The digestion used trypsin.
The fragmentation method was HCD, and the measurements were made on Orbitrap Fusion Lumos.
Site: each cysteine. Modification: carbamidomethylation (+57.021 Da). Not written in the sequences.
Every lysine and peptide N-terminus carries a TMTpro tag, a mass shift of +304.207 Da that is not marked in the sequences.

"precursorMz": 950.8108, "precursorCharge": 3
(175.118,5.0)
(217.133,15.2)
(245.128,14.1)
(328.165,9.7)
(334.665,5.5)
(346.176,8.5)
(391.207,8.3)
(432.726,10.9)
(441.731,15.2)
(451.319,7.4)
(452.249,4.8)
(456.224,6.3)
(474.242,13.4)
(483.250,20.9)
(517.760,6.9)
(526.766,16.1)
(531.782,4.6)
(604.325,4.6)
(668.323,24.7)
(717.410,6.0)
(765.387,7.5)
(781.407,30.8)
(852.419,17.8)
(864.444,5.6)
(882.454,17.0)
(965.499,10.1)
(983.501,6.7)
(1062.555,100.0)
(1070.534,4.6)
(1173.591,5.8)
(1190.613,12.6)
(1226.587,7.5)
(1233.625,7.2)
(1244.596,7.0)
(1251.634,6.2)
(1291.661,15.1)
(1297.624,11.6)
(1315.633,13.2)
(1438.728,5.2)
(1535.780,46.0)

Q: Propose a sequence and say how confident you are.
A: M[Oxidation]SEITTSSSAPFTQPLSSNEIFR 0.99

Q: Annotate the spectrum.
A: 175.118 -> y_1 | 217.133 -> internal PF-CO | 245.128 -> internal PF | 328.165 -> internal PFT-H2O | 346.176 -> internal PFT | 452.249 -> b_1 | 483.250 -> y_8(2+) | 531.782 -> y_9(2+) | 604.325 -> b_3-CH4SO | 668.323 -> b_3 | 717.410 -> b_4-CH4SO | 765.387 -> y_6 | 781.407 -> b_4 | 852.419 -> y_7 | 864.444 -> b_5-H2O | 882.454 -> b_5 | 965.499 -> y_8 | 983.501 -> b_6 | 1062.555 -> y_9 | 1070.534 -> b_7 | 1173.591 -> y_10-NH3 | 1190.613 -> y_10 | 1226.587 -> b_9-H2O | 1244.596 -> b_9 | 1251.634 -> b_10-CH4SO | 1291.661 -> y_11 | 1297.624 -> b_10-H2O | 1315.633 -> b_10 | 1438.728 -> y_12 | 1535.780 -> y_13

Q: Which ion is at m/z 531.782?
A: At m/z 531.782 the ion is y_9(2+), which denotes the last 9 residues (PLSSNEIFR), charge 2+.

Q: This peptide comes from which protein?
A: DNA-directed RNA polymerase III subunit RPC3 (POLR3C, Q9BUI4), residues 273 to 295.

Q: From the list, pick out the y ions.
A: y1, y6, y7, y8, y9, y10, y11, y12 and y13.

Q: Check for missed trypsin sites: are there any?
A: The peptide contains none.